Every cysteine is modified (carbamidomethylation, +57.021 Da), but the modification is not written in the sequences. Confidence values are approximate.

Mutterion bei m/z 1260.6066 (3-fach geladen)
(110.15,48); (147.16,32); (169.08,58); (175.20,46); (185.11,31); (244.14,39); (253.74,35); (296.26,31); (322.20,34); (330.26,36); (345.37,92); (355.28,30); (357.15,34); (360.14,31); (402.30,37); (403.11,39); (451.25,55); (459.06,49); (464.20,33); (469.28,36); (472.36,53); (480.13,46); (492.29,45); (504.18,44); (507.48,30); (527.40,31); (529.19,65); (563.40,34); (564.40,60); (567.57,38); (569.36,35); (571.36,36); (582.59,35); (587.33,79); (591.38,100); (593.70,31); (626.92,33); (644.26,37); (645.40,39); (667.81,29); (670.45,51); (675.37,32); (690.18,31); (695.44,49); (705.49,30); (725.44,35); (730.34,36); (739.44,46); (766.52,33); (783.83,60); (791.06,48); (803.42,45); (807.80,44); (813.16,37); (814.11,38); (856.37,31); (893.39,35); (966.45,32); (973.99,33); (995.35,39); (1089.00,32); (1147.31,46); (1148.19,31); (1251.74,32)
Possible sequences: {"IAHELMADLEKETVDFVDNYDGTEKIPDVM(+15.99)PTK": 0.90}
Formula: C165H259N39O58S2 | Calculated mass: 3778.7958 Da | Precursor mass error: +0.6 ppm | Intensity explained: 27% | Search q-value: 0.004 | Precursor neutral mass: 3778.798 Da
Peaks accounted for: 147.16 = y1, 345.37 = y3, 492.29 = y4, 591.38 = y5, 803.42 = y7, 185.11 = b2, 322.20 = b3, 451.25 = b4, 564.40 = b5, 695.44 = b6, 766.52 = b7, 1251.74 = b11, 791.06 = b14^2, 110.15 = imm(H)

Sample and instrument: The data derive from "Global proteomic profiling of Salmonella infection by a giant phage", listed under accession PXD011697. The sample: organism: Salmonella enterica serovar Typhimurium; material: cells; medium: M9CA medium with glucose. Digest: trypsin. Note that the instrument was Orbitrap Fusion Lumos. Fragment tolerance: 0.5 m/z.